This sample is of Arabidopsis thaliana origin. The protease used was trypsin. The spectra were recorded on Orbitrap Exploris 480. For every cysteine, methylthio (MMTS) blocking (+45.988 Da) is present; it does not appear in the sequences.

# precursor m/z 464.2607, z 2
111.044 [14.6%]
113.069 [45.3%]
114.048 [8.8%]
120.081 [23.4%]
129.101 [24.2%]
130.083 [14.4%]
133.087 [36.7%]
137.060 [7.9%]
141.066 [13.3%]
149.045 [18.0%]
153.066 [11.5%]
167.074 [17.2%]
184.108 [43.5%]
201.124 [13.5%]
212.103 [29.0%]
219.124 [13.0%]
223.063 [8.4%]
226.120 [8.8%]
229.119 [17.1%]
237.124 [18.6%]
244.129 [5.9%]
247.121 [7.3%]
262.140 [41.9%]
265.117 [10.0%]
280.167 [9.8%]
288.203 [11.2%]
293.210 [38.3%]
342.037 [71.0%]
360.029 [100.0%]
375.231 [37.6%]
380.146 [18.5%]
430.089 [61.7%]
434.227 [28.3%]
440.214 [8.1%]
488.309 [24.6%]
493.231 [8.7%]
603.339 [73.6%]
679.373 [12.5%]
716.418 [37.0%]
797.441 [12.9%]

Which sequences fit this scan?
  [Delta:H(2)C(2)]-NALDILDK [90%]

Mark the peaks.
y2 (262.140), y4 (488.309), y5 (603.339), y6 (716.418), b1 (141.066), b2 (212.103), b4 (440.214), y1-H2O (129.101), y2-H2O (244.129), a1 (113.069), a2 (184.108)